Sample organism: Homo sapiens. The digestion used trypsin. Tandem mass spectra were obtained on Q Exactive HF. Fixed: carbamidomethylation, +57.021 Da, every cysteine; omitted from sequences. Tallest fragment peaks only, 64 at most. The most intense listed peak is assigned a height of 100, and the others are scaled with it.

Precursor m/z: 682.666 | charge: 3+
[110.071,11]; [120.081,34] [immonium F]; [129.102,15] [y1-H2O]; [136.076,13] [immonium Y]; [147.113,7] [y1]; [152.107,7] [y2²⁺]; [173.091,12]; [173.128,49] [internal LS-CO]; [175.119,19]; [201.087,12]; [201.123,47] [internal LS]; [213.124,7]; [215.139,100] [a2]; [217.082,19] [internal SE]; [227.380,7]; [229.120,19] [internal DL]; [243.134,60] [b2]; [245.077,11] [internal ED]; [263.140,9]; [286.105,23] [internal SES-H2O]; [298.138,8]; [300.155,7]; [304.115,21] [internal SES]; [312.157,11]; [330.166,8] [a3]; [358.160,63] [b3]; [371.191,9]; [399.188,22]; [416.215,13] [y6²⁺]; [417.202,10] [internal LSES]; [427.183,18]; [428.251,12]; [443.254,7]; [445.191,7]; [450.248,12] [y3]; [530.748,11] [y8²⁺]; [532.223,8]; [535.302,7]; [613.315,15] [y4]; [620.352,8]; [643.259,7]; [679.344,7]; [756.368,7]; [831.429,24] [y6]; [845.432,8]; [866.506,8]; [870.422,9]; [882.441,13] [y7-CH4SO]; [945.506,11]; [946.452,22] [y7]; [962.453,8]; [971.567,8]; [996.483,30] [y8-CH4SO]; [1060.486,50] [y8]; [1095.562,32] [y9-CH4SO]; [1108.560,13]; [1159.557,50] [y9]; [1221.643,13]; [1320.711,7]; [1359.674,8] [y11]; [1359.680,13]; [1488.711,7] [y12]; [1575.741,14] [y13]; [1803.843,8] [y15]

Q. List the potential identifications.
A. LEDLSESIVNDFAYM[+15.9949]K[+27.9949]K
Est. probability: 85%

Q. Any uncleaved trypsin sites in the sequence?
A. Missed cleavages: none.

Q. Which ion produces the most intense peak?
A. m/z 215.139 is assigned as a2, that is, the first 2 residues (LE), charge 1+, minus CO.